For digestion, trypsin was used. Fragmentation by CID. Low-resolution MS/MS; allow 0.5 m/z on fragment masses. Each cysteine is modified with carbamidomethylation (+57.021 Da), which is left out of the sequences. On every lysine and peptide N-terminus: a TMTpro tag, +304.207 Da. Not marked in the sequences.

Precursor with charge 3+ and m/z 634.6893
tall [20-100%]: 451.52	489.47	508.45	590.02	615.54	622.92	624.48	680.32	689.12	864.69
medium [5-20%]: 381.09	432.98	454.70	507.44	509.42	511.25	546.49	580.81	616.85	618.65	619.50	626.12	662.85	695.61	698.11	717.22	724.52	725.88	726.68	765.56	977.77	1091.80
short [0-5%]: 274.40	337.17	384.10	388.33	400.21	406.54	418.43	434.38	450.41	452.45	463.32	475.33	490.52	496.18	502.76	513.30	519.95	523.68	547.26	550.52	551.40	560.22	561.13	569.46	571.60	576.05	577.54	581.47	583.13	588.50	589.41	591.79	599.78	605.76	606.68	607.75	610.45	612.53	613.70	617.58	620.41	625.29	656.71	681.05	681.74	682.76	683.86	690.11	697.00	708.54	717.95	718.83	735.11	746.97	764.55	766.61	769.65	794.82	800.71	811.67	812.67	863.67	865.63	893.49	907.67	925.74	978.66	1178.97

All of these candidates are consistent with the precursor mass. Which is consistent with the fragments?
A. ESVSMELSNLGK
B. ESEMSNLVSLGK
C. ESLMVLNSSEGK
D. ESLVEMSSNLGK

Result: C, ESLMVLNSSEGK.

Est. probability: 0.99
Interpreted peaks:
432.98 → b5++
451.52 → y1
452.45 → y1 M+1
489.47 → b6++
508.45 → y2
509.42 → y2 M+1
519.95 → y7++
546.49 → b7++
590.02 → b8++
619.50 → y3-H2O
620.41 → y3-H2O M+1
624.48 → b9-H2O++
626.12 → y9-H2O++
689.12 → b10-H2O++
698.11 → b10++
724.52 → y4
735.11 → y11++
765.56 → b4
766.61 → b4 M+1
811.67 → y5
812.67 → y5 M+1
864.69 → b5
865.63 → b5 M+1
925.74 → y6
977.77 → b6
978.66 → b6 M+1
1091.80 → b7